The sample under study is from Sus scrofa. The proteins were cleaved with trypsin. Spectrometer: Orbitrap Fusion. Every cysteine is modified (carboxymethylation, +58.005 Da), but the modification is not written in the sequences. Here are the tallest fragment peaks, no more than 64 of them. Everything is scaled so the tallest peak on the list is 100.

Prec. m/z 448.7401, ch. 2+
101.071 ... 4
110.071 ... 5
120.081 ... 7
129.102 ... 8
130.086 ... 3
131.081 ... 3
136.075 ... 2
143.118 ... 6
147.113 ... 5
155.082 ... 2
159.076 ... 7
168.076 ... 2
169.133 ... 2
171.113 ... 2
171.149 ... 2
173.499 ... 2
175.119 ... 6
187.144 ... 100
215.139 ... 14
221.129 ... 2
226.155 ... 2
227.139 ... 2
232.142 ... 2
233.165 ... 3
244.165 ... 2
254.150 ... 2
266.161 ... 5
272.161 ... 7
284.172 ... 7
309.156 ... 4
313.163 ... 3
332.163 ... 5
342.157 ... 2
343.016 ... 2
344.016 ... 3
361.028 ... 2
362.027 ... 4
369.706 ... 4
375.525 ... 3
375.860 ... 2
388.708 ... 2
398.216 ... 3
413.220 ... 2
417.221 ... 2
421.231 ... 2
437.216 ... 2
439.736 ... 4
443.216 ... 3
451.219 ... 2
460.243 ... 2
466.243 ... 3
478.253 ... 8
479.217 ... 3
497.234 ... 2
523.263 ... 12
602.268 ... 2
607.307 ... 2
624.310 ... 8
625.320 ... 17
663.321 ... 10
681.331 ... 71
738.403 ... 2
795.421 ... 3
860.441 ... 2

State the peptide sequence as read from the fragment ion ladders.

Precursor m/z 448.7401, charge 2+, neutral mass 895.466 Da.

From the C-terminus, the y series, with water plus one proton (19.018) as its origin:
y1 147.113: +128.095 = K
y2 284.172: +137.059 = H
y3 421.231: +137.059 = H
y4 478.253: +57.022 = G
y5 625.320: +147.067 = F
y6 738.403: +113.083 = L/I
y7 795.421: +57.018 = G
Difference between MH+ and the last y ion: 101.05 = T

b series, N-terminal end first, starting from the mass of a proton (1.007):
b2 159.076: +158.069 = maybe A + S, or G + T; order not shown
b3 272.161: +113.085 = L/I

The spectrum matches TGLFGHHK, whose calculated mass is 895.466 Da. Note that the steps do not separate L from I.

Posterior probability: 0.99
Ions assigned:
147.113	y1
284.172	y2
421.231	y3
478.253	y4
625.320	y5
313.163	y5^2
738.403	y6
369.706	y6^2
795.421	y7
398.216	y7^2
159.076	b2
272.161	b3
129.102	y1-H2O
130.086	y1-NH3
266.161	y2-H2O
460.243	y4-H2O
254.150	b3-H2O
131.081	a2
244.165	a3
439.736	p-H2O^2
342.157	FGH internal
479.217	FGHH internal
110.071	imm(H)
120.081	imm(F)